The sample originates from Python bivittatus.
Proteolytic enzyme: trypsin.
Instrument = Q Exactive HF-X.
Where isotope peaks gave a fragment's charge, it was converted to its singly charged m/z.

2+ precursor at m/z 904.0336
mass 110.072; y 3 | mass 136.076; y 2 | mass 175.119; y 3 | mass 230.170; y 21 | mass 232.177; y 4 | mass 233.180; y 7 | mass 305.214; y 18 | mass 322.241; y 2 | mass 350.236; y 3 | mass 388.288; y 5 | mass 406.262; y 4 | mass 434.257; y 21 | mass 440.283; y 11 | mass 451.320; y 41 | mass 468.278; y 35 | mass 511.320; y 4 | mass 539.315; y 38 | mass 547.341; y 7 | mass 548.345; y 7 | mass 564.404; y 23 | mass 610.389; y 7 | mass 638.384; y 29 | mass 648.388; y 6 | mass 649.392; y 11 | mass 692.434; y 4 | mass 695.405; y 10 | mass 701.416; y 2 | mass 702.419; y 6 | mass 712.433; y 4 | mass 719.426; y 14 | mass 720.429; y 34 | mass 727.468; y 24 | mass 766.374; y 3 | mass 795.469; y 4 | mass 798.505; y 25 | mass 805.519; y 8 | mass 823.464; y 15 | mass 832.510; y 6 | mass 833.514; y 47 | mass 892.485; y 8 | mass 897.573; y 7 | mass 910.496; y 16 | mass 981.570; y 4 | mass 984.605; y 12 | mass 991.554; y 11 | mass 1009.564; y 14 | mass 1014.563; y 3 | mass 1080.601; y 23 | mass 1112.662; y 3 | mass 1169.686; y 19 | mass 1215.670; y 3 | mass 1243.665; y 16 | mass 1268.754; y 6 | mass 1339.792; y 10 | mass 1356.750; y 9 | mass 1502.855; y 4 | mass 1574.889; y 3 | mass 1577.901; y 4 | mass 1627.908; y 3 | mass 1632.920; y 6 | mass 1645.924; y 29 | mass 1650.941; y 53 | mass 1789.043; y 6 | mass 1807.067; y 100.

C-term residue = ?
The residue is lysine (K).

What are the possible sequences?
[+304.2071]-YAVGQSVAYLK[+304.2071] 99%

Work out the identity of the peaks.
{"1807.067": "precursor", "451.320": "y1", "539.315": "b2", "468.278": "b1", "638.384": "b3", "798.505": "y4", "727.468": "y3", "1080.601": "b8", "564.404": "y2", "1169.686": "y8", "305.214": "intact tag", "1243.665": "b9", "910.496": "b6", "823.464": "b5", "1009.564": "b7", "984.605": "y6", "991.554": "b7-H2O", "440.283": "a1", "695.405": "b4", "1339.792": "y10", "1356.750": "b10", "892.485": "b6-H2O", "897.573": "y5", "610.389": "a3", "1268.754": "y9", "511.320": "a2", "981.570": "a7", "795.469": "a5", "1215.670": "a9", "1112.662": "y7", "136.076": "immonium Y"}

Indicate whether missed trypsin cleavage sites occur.
It has none.

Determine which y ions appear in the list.
y1, y2, y3, y4, y5, y6, y7, y8, y9 and y10.

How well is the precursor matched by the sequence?
Error in ppm: -0.6 (calculated m/z 904.0341).

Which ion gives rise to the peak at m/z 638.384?
Identity of m/z 638.384: b3 - the first 3 residues (YAV), charge 1+.